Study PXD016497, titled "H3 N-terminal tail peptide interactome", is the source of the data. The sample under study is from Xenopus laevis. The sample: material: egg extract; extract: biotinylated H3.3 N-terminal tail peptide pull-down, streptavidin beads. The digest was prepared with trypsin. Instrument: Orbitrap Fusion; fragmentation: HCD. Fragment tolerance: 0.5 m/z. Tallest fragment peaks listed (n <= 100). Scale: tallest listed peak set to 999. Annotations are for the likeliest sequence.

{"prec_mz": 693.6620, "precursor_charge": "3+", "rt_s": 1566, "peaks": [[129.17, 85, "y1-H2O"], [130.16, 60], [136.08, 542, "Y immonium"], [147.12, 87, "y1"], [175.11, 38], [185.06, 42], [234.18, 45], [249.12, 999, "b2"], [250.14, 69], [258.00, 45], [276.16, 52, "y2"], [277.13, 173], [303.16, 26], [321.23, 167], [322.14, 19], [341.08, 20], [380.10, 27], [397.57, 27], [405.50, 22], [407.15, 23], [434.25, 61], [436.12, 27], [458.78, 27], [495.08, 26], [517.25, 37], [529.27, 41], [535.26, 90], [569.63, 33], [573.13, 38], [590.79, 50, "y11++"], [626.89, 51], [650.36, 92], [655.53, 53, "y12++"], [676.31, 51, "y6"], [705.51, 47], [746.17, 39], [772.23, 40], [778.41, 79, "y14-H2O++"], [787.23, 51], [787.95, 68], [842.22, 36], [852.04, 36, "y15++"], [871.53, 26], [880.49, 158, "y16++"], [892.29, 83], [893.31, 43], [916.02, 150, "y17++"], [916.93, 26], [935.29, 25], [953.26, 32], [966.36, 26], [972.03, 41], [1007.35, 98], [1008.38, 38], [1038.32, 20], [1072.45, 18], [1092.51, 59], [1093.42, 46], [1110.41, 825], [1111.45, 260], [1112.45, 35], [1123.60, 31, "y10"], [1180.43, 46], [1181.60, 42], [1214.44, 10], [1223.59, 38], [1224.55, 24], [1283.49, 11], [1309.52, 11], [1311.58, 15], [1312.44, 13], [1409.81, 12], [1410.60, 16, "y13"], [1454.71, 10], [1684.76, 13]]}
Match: M[+15.9949]TAGEYTEGPPRPLSAEEK 99%
Mods: oxidation on M1
Monoisotopic mass: 2077.9626 Da
Matched intensity: 40%
Bond coverage: 10 of 18
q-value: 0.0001
Neutral mass: 2077.964 Da
Order not shown by the fragments: M1-T2, E5-Y6, P10-P13, L14-E17